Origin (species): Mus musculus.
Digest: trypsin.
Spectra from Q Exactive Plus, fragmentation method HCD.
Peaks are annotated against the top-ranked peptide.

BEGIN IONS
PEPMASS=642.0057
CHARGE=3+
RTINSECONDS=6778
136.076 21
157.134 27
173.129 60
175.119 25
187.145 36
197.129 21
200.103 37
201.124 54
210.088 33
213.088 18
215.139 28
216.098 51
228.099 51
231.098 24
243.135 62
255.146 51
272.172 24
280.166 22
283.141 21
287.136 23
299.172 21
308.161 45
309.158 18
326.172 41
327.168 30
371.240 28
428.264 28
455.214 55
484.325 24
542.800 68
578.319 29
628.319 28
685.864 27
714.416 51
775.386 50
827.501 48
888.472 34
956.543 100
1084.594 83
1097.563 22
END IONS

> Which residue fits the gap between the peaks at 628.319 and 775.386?
The gap is 147.067, which matches phenylalanine (F), residue mass 147.068.

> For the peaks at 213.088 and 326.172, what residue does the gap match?
A residue mass of 113.084, that of leucine or isoleucine (L/I), matches the observed gap of 113.084.

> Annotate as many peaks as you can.
- 175.119: y1
- 213.088: b2
- 287.136: internal-SQA
- 308.161: b3-H2O
- 326.172: b3
- 455.214: b4
- 542.800: y10 2+
- 578.319: y11 2+
- 628.319: y6
- 685.864: y13 2+
- 775.386: y7
- 888.472: y8
- 1084.594: y10

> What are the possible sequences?
(pyro)-QTLEVSQAPVIFSHSAAR
ID confidence: confident
Alternative assignments: -

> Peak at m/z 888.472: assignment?
Peak m/z 888.472 -> y8: the last 8 residues (IFSHSAAR), charge 1+.